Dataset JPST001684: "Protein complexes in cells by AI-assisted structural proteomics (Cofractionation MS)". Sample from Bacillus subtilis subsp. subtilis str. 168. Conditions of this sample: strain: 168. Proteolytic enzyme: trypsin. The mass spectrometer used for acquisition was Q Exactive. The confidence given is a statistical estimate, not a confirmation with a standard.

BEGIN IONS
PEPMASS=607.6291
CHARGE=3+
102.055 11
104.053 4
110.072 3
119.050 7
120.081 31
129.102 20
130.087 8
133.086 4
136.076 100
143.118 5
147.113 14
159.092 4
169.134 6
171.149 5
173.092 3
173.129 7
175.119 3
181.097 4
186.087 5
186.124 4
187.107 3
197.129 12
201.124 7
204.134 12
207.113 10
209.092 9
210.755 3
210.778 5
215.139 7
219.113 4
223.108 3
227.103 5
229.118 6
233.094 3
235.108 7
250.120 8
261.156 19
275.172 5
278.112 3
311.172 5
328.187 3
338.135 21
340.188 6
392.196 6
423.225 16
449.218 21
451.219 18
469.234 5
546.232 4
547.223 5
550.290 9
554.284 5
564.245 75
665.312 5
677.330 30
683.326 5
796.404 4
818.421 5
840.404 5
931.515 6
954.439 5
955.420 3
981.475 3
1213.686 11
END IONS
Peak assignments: y1 +K (147.113), y2 +G (204.134), y3 +G (261.156), y4 +M (392.196), y5 +G (449.218), y6 +N[+0.9840] (564.245), y7 +I (677.330), y9 +NY (954.439), b2 +EP (227.103), b4 +EI (469.234), b6 +VD (683.326), b7 +L (796.404), y1-H2O (129.102), y1-NH3 (130.087), y2-H2O (186.124), y2-NH3 (187.107), y6-NH3 (547.223), b2-H2O (209.092), b3-H2O (338.135), b4-H2O (451.219), b5-H2O (550.290), b6-H2O (665.312), a1 (102.055), int(AN) (186.087), int(DL-CO) (201.124), int(DL) (229.118), int(NY-CO) (250.120), int(NY) (278.112), int(IVD) (328.187), int(PEI) (340.188), int(PEIVD) (554.284), Imm-M (104.053), Imm-Y (136.076)
Peptide: EPEIVDLANYIN[+0.9840]GMGGK
Confidence: secure, 99%
PTMs: deamidation on N12
Matched intensity: 70%
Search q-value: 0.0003
Source protein: UDP-N-acetylglucosamine 1-carboxyvinyltransferase 1 (murAA, P70965)
Position in protein: 190-206
Organism: Bacillus subtilis
Observed mass: 1819.865 Da